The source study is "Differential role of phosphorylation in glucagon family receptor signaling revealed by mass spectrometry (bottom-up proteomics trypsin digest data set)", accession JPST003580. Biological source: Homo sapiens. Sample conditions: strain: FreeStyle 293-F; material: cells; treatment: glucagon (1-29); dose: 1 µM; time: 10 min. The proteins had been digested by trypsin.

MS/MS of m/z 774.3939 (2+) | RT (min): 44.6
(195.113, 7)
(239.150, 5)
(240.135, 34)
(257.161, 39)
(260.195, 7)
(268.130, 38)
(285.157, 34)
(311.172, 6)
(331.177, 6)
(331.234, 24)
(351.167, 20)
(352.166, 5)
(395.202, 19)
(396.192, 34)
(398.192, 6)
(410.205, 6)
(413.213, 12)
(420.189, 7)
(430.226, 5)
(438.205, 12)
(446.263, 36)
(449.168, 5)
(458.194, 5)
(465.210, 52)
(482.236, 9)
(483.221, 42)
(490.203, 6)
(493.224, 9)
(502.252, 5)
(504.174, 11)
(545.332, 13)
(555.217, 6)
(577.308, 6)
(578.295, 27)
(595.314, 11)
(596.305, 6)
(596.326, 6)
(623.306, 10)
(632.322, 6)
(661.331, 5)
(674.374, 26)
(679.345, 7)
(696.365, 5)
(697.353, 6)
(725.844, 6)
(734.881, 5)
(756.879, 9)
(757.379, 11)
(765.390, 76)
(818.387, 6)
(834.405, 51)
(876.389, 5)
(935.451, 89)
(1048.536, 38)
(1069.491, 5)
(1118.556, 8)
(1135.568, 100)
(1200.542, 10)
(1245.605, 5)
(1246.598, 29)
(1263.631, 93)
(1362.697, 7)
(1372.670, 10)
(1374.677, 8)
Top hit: unassigned
Measured neutral mass: 1546.773 Da